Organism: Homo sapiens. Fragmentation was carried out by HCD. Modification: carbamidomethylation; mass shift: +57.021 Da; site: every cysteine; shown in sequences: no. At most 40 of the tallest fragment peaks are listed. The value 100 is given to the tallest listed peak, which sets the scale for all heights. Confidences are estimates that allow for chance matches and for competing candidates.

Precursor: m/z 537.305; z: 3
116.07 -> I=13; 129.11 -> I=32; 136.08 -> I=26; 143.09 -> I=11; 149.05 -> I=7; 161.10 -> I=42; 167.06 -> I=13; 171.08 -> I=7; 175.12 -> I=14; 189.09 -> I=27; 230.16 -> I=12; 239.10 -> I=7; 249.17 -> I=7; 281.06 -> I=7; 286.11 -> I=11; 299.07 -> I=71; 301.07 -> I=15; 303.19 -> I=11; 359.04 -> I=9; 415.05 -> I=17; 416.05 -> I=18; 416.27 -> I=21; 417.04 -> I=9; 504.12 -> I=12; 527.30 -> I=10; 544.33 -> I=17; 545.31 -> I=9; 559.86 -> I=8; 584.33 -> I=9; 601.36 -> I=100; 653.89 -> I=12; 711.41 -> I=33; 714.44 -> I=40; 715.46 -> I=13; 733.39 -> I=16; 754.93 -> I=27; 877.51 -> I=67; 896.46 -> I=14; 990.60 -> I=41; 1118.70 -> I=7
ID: STKM(ox)RIYLGQLQR (prob. 0.90)
Molecular formula: C69H120N22O20S
Bond coverage: 3 of 12
Protein's organism: Homo sapiens
Annotated peaks:
711.41  y(11)++
733.39  b(6)
896.46  b(7)
527.30  y(4)-NH3